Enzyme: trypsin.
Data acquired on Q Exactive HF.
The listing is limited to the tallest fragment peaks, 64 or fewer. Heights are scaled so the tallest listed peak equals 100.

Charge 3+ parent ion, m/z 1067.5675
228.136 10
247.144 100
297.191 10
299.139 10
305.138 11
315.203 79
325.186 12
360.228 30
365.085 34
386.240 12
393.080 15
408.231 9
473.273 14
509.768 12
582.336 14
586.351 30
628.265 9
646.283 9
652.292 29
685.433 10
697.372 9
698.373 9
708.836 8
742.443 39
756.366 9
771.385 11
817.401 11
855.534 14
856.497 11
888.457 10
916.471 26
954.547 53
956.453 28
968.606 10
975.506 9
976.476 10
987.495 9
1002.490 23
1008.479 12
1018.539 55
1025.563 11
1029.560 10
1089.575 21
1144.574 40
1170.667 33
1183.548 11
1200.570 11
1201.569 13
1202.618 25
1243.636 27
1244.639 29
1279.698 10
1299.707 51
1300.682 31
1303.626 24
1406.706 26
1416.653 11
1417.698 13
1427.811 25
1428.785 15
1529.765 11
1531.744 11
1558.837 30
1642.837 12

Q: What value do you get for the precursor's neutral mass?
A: Taking the proton mass 1.00728 off the m/z and then multiplying by 3 gives 3199.681 Da.

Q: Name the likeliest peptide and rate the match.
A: WSGSEVKIDGEDLLIMKESDILGVLSAPAK [confident]

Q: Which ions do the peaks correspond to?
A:
228.136 → y(5)-18^2
297.191 → y(3)-18
315.203 → y(3)
386.240 → y(4)
473.273 → y(5)
586.351 → y(6)
628.265 → b(6)-18
646.283 → b(6)
652.292 → b(12)^2
685.433 → y(7)
708.836 → b(13)^2
742.443 → y(8)
756.366 → b(7)-18
855.534 → y(9)
968.606 → y(10)
1002.490 → b(9)
1170.667 → y(12)
1299.707 → y(13)
1416.653 → b(13)
1427.811 → y(14)
1529.765 → b(14)
1558.837 → y(15)
1642.837 → b(15)

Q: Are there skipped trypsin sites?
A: The missed-cleavage count is 2, with no cut after K7 and K17.

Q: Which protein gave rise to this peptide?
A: Co-chaperonin GroES (groES, A0A1I7MY54, Hyphomicrobium facile), residues 70 to 99.

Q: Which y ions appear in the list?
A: y3, y4, y5, y6, y7, y8, y9, y10, y12, y13, y14 and y15.

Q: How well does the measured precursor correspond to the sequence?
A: Using the theoretical m/z of 1067.5635, one obtains an error of +3.8 ppm.